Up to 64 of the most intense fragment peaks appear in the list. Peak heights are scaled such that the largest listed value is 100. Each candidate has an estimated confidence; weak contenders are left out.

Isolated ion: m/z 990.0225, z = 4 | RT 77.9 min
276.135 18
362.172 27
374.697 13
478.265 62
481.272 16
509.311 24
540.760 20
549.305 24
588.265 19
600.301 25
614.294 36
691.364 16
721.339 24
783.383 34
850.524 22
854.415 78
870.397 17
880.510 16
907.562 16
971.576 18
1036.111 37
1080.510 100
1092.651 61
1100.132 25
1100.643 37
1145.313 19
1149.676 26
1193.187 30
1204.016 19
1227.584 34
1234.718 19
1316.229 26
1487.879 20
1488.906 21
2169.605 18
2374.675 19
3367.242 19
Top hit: [+57.0215]-FAAIHADAPEFVDMSVEQEILVTGIKVVDLLAPYAK (prob. 0.25)
Precursor neutral mass: 3956.061 Da
Peak annotations: 478.265 = y4 | 549.305 = y5 | 1487.879 = y14 | 850.524 = y16++ | 971.576 = y18++ | 1100.132 = y20++ | 1149.676 = y21++ | 1193.187 = y22++ | 1316.229 = y24++ | 276.135 = b2 | 783.383 = b7 | 854.415 = b8 | 1080.510 = b10 | 540.760 = b10++ | 1227.584 = b11 | 614.294 = b11++ | 721.339 = b13++ | 362.172 = int. FVD | 588.265 = int. PEFVD | 1100.643 = y20++ M+1

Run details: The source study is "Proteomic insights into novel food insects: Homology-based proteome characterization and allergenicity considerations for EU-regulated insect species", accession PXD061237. The peptides result from digestion with trypsin. Acquisition instrument: Q Exactive HF.